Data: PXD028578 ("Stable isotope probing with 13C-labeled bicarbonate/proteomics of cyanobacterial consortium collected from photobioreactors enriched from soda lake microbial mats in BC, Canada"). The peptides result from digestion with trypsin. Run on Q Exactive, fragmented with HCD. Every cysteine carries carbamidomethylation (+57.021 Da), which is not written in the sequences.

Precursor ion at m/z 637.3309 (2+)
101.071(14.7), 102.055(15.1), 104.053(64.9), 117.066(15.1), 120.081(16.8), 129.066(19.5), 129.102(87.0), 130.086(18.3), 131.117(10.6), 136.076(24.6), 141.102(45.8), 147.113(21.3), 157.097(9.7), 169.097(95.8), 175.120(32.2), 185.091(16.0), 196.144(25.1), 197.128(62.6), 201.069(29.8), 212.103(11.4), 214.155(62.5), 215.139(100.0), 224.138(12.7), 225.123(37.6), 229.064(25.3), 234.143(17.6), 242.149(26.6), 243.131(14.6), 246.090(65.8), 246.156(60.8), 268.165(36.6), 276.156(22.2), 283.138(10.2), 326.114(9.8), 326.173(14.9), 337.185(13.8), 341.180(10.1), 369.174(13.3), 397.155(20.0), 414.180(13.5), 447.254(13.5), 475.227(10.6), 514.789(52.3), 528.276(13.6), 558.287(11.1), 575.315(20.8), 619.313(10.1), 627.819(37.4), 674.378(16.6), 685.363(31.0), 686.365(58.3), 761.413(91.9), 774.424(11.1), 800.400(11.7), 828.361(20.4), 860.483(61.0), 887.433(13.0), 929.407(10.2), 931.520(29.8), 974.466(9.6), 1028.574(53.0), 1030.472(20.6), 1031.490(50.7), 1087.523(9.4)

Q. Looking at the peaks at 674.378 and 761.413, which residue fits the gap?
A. Gap 87.035: serine (S), residue mass 87.032.

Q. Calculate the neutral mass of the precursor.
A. The neutral mass is 1272.647 Da, from (m/z − 1.00728) × 2.

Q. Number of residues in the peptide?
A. Number of residues: 12.

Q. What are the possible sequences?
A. MNPAVSVQNVSK (99%)

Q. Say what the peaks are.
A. 101.07 imm. Q, 104.05 imm. M, 129.10 y(1)-18, 130.09 y(1)-17, 147.11 y(1), 229.06 b(2)-17, 234.14 y(2), 246.09 b(2), 268.17 int PAV, 283.14 int NPA, 326.11 b(3)-17, 397.16 b(4)-17, 414.18 b(4), 447.25 y(4), 514.79 y(10)^2, 558.29 y(5)-17, 575.32 y(5), 674.38 y(6), 761.41 y(7), 860.48 y(8), 931.52 y(9), 1028.57 y(10)